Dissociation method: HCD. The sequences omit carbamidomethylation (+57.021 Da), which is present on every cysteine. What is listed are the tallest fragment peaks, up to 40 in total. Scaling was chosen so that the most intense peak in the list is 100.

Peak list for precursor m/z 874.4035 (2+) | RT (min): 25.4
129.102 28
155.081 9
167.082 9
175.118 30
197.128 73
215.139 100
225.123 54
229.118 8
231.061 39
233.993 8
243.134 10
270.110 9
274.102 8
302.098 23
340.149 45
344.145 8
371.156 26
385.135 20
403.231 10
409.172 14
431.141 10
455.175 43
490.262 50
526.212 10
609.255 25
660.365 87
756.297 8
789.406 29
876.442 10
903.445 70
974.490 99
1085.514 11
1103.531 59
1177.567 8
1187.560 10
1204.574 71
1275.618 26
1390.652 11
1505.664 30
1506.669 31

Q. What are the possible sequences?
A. ELDDATEANEGLSREV
Probability: 99%

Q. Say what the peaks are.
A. y3 (403.231), y4 (490.262), y6 (660.365), y7 (789.406), y8 (903.445), y9 (974.490), y10 (1103.531), y11 (1204.574), y12 (1275.618), y13 (1390.652), y14 (1505.664), b2 (243.134), y2-H2O (229.118), y10-H2O (1085.514), y11-NH3 (1187.560), b2-H2O (225.123), b3-H2O (340.149), b4-H2O (455.175), b5-H2O (526.212), b7-H2O (756.297), a2 (215.139), internal DD (231.061), internal DDA (302.098), internal LDD (344.145), y14 13C (1506.669)

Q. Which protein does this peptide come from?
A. Myosin-10 (MYH10, P35580), residues 1906 to 1921.

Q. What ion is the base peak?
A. The peak at m/z 215.139 belongs to a2, i.e. the first 2 residues (EL), charge 1+, minus CO.